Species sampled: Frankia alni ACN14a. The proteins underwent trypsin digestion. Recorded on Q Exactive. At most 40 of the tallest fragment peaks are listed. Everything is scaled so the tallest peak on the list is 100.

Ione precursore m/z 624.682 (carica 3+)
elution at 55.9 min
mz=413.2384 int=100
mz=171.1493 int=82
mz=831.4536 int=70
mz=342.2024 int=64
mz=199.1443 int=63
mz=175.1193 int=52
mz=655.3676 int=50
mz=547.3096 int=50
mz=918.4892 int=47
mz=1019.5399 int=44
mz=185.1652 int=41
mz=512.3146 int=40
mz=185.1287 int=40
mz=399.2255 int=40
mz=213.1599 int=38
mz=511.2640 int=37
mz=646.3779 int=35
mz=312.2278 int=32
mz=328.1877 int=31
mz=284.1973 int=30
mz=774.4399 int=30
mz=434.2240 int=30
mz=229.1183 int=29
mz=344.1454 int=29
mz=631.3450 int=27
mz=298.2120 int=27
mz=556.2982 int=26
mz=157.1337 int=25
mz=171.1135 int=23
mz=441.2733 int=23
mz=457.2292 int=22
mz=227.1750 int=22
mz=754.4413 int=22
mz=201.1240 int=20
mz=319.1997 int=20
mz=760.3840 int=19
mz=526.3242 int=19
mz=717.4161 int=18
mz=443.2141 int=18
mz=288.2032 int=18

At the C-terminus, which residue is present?
That is lysine (K).

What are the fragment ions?
319.1997 = y3 +ATK, 434.2240 = y4 +D, 547.3096 = y5 +L, 646.3779 = y6 +V, 717.4161 = y7 +A, 774.4399 = y8 +G, 831.4536 = y9 +G, 918.4892 = y10 +S, 1019.5399 = y11 +T, 199.1443 = b2 +VV, 312.2278 = b3 +L, 655.3676 = b6 +VED, 754.4413 = b7 +V, 171.1493 = a2, 171.1135 = int AV, 185.1652 = int VL-CO, 201.1240 = int VT, 213.1599 = int VL, 229.1183 = int VE, 284.1973 = int AVL, 328.1877 = int VLD, 342.2024 = int LVE, 344.1454 = int VED, 399.2255 = int AVLD, 441.2733 = int VLVE, 443.2141 = int VEDV, 457.2292 = int LVED

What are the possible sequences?
VVLVEDVVTSGGAVLDATK (secure)

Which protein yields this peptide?
Orotate phosphoribosyltransferase (pyrE, Q0RRU5), residues 111 to 129.

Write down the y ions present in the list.
y3, y4, y5, y6, y7, y8, y9, y10 and y11.